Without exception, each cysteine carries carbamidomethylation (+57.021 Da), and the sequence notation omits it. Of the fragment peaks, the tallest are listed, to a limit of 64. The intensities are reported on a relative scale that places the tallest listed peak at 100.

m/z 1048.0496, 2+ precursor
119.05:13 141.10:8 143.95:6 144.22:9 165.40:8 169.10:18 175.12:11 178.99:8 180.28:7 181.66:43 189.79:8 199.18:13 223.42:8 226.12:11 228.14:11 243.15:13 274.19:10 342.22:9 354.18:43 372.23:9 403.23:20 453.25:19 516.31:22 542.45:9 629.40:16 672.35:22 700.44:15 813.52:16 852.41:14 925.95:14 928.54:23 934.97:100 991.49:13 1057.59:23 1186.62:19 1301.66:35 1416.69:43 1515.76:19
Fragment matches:
int. PA-CO: 141.10
int. PA: 169.10
y1: 175.12
a2: 199.18
int. PAG: 226.12
int. QV: 228.14
y2: 274.19
int. PAGQ: 354.18
y3: 403.23
int. PAGQV: 453.25
y4: 516.31
y5: 629.40
y6: 700.44
y7: 813.52
y17-H2O(2+): 925.95
y8: 928.54
y17(2+): 934.97
y9: 1057.59
y10: 1186.62
y11: 1301.66
y12: 1416.69
y13: 1515.76
Candidate peptides:
* LLPAGQVDDEEDLALLEVR 99%
Calculated mass: 2094.0845 Da
Share of listed intensity explained: 72%
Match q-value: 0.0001
From protein: Segregation and condensation protein A (scpA, O33208)
Observed mass: 2094.085 Da
Order not fixed by the main ion series: P3-Q6

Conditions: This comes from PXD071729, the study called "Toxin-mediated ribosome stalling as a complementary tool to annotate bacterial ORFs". Species: Mycobacterium tuberculosis H37Rv. Proteolysis was carried out with trypsin. Data were collected on Orbitrap Eclipse.